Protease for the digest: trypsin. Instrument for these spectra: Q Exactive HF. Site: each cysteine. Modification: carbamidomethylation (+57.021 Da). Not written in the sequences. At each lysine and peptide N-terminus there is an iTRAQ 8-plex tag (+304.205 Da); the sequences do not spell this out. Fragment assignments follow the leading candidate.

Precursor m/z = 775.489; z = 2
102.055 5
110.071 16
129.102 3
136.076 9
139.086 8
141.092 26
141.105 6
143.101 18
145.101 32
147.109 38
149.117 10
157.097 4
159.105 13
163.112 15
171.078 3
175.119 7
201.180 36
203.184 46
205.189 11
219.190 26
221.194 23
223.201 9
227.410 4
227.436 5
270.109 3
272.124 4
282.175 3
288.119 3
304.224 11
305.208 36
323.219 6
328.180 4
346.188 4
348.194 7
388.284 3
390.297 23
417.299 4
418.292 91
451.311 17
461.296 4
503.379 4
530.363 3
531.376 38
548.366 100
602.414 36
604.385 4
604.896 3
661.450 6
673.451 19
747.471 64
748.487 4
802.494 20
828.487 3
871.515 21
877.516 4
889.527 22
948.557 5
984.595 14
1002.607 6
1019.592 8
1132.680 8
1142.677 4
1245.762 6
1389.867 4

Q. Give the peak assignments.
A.
451.31  y1 +K
548.37  y2 +P
661.45  y3 +L
748.49  y4 +S
877.52  y5 +E
948.56  y6 +A
1019.59  y7 +A
1132.68  y8 +L
418.29  b1 +I
531.38  b2 +L
602.41  b3 +A
673.45  b4 +A
802.49  b5 +E
889.53  b6 +S
1002.61  b7 +L
871.52  b6-H2O
984.60  b7-H2O
390.30  a1
503.38  a2
272.12  internal-AAE
288.12  internal-AES
102.06  imm E
305.21  whole tag

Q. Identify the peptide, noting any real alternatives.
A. ILAAESLPK
Estimated confidence: confident, 99%